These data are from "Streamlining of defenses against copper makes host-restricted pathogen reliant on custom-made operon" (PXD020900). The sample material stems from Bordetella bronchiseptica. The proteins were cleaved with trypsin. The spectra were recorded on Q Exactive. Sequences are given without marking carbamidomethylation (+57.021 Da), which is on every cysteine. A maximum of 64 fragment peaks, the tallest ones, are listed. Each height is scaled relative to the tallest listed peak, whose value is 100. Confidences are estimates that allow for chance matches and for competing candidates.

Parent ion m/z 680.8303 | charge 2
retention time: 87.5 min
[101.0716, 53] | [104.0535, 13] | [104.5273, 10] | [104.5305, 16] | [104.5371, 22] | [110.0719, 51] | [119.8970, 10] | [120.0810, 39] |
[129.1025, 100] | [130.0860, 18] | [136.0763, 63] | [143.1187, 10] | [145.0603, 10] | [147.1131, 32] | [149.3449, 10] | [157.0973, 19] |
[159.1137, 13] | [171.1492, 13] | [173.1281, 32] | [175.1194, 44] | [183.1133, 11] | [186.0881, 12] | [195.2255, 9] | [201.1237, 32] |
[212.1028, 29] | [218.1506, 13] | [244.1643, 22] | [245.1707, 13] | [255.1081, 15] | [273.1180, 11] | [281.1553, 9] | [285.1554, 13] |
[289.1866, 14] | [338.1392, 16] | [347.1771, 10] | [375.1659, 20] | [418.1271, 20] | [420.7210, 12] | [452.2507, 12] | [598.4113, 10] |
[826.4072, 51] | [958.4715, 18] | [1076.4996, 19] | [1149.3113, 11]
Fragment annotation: y1 147.1131 | y2 218.1506 | y3 289.1866 | y4 452.2507 | y7 826.4072 | y9 1076.4996 | b2 157.0973 | b3 285.1554 | y1-NH3 130.0860 | y2-NH3 201.1237 | a2 129.1025 | int GQS-H2O 255.1081 | int GQS 273.1180 | int YPN 375.1659 | imm Q 101.0716 | imm Y 136.0763
Best match: VGQSYPNYYAAK
ID confidence: almost certain, 99%
Monoisotopic mass: 1359.6459 Da
Mass error: +0.1 ppm
Source protein: asparagine synthase (glutamine-hydrolyzing) (BB0123, A0A0H3LGE1)
Position in protein: 344-355
Observed mass: 1359.646 Da
Stretches of unproven order: V1-G2, S4-Y5, P6-Y8